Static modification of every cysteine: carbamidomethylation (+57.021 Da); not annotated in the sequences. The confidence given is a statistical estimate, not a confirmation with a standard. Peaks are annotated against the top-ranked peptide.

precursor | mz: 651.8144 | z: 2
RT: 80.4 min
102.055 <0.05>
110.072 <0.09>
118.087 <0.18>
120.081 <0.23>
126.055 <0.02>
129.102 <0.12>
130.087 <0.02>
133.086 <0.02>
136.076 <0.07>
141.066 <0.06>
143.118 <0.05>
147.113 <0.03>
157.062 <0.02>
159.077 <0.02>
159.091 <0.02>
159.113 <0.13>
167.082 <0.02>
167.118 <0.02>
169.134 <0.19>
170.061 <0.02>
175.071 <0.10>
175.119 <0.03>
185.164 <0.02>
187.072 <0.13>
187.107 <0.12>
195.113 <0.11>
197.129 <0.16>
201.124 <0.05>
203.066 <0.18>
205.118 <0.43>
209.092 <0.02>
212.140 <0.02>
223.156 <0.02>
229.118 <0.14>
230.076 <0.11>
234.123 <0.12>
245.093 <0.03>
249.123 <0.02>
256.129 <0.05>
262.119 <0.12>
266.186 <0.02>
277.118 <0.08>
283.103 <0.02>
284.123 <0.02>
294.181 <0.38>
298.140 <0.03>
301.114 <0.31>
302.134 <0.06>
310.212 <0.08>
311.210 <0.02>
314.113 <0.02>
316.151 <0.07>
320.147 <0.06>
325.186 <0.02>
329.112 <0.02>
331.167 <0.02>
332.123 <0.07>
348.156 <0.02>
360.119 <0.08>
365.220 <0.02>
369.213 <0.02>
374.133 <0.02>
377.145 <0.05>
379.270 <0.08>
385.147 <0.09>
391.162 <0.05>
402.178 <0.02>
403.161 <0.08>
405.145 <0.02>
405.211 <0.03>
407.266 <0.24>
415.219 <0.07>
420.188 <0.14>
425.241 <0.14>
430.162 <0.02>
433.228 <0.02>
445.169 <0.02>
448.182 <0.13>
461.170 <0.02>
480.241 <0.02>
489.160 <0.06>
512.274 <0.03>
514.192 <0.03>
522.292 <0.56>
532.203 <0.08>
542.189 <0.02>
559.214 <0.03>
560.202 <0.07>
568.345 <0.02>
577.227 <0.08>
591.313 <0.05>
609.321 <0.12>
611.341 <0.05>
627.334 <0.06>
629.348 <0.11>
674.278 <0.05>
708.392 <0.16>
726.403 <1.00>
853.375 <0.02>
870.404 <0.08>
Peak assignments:
| m/z | ion |
|---|---|
| 118.087 | y1+ +V |
| 205.118 | y2+ +S |
| 320.147 | y3+ +D |
| 433.228 | y4+ +L |
| 629.348 | y6+ +PV |
| 726.403 | y7+ +P |
| 187.072 | b2+ +AD |
| 301.114 | b3+ +N |
| 448.182 | b4+ +F |
| 577.227 | b5+ +E |
| 674.278 | b6+ +P |
| 870.404 | b8+ +PV |
| 187.107 | y2-H2O+ |
| 302.134 | y3-H2O+ |
| 415.219 | y4-H2O+ |
| 611.341 | y6-H2O+ |
| 708.392 | y7-H2O+ |
| 283.103 | b3-H2O+ |
| 559.214 | b5-H2O+ |
| 560.202 | b5-NH3+ |
| 853.375 | b8-NH3+ |
| 159.077 | a2+ |
| 420.188 | a4+ |
| 294.181 | internal PPV |
| 298.140 | internal LDS-H2O |
| 310.212 | internal PVL |
| 316.151 | internal LDS |
| 377.145 | internal DNF |
| 391.162 | internal NFE |
| 407.266 | internal PPVL |
| 425.241 | internal PVLD |
| 512.274 | internal PVLDS |
| 522.292 | internal PPVLD |
| 609.321 | internal PPVLDS |
| 102.055 | immonium E |
| 120.081 | immonium F |
Top hit: ADNFEPPVLDSV
Estimated probability: 99%
Mods: none
Chemical formula: C58H87N13O21
Monoisotopic mass: 1301.6139 Da
Matched intensity: 61%
Bond coverage: 9 of 11
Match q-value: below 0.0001
Taxon: Dreissena polymorpha
Measured neutral mass: 1301.614 Da
Stretches of unproven order: A1-D2, P7-V8

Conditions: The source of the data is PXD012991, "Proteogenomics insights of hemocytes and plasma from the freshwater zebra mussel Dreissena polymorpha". organism=Dreissena polymorpha. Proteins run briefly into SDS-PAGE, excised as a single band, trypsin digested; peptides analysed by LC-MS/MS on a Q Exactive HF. The peptides result from digestion with trypsin.